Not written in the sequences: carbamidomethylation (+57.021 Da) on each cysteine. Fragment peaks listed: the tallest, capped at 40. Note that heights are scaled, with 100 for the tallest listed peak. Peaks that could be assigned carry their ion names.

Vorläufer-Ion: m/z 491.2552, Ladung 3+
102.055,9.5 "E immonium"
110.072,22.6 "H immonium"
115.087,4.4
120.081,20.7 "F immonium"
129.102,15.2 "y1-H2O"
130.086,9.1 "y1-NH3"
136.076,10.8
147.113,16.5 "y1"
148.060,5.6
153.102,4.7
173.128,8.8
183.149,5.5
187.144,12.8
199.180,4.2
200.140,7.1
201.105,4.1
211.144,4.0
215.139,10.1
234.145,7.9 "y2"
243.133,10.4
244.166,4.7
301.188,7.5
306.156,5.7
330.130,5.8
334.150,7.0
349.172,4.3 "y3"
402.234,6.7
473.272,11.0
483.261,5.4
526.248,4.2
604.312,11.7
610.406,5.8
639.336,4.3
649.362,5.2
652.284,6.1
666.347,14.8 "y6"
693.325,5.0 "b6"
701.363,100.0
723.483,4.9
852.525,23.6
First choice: QHQGEILGFLDSK - probable
Formula: C65H102N18O21
Calculated monoisotopic mass: 1470.7467 Da
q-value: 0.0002
Protein: Uncharacterized protein LOC751696 isoform 1 (zgc:153284, A0A8M1P0S2)
Protein positions: 47-59
Taxon: Danio rerio

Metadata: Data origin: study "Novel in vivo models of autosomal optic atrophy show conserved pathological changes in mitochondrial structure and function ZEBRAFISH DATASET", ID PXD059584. This sample is of Danio rerio origin. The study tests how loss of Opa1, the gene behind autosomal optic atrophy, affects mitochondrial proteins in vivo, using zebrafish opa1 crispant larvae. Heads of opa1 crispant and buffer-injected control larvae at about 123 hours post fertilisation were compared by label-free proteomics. The sample: material: larval heads. Enzyme: trypsin. MS instrument: Q Exactive. Multiply charged fragments may be listed at their singly charged m/z, since the data were charge-deconvoluted.